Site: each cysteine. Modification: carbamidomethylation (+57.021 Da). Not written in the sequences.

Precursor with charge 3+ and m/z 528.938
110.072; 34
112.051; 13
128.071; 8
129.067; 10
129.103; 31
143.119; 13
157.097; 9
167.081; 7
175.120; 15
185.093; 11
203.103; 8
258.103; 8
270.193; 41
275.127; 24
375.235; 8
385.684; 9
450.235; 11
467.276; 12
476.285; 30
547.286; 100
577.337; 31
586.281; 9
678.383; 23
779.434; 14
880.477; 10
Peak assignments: 110.072 [H immonium] | 175.120 [y1] | 185.093 [int(TT-H2O)] | 203.103 [int(TT)] | 275.127 [b2] | 375.235 [y3] | 476.285 [y4] | 577.337 [y5] | 586.281 [b5-H2O] | 678.383 [y6] | 779.434 [y7] | 880.477 [y8]
Matches:
1. HHVTETTTTTTVTR, 99%
Intensity explained: 44%
Source protein: AO13 ankyrin (unc-44, Q17343)
Residues: 3335-3348
Stretches of unproven order: V3-T6, V12-T13

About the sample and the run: The material is from Caenorhabditis elegans. The enzyme used for digestion was trypsin. These are HCD spectra acquired on Q Exactive HF.